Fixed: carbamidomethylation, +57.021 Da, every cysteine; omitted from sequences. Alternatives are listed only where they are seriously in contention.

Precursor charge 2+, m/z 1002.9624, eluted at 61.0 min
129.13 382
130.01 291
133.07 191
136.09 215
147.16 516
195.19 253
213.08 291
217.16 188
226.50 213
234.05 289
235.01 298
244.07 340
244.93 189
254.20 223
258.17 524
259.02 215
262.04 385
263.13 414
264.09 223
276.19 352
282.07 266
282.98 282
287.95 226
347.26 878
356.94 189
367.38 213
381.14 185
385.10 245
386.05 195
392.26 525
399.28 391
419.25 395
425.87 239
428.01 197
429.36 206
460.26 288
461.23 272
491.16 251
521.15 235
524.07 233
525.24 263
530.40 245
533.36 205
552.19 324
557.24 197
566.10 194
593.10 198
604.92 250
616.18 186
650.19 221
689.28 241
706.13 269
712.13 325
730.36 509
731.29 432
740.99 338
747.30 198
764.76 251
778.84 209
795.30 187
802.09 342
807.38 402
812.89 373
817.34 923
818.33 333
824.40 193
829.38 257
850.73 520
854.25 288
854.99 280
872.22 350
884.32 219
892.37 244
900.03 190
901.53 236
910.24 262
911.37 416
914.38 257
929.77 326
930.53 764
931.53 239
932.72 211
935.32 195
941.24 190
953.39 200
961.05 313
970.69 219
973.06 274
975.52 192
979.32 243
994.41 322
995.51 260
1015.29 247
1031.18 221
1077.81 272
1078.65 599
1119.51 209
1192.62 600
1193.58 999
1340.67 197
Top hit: FDECNFDFISRNLAEK (99%)
Modifications: only the fixed ones
Formula: C88H129N23O29S
Bonds covered: 11 of 15
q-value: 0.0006
Protein match: CD59 glycoprotein (CD59, O62680)
Interpreted peaks: 129.13 -> y1-H2O, 147.16 -> y1, 263.13 -> b2, 276.19 -> y2, 347.26 -> y3, 392.26 -> b3, 460.26 -> y4, 552.19 -> b4, 730.36 -> y6, 795.30 -> b6-H2O, 807.38 -> y13^2, 817.34 -> y7, 818.33 -> y7 iso1, 872.22 -> y14^2, 910.24 -> b7-H2O, 911.37 -> b7-NH3, 929.77 -> y15^2 or b15^2, 930.53 -> y8, 931.53 -> y8 iso1, 1192.62 -> y10

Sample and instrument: Sample: Sus scrofa domesticus. Extracellular vesicles isolated by differential ultracentrifugation and 0.22 µm filtration; lysed in 8 M urea, trypsin digested; nano-LC C18 75 min gradient on UltiMate 3000 coupled to Orbitrap Fusion Lumos, positive mode, data-dependent acquisition. Experimental condition: strain: Duroc; material: seminal plasma extracellular vesicles; method: nano-LC C18, Orbitrap Fusion Lumos, positive mode, data-dependent acquisition. Peptides were produced with trypsin as the protease. The experiment used HCD for fragmentation. Fragment tolerance: 0.5 m/z.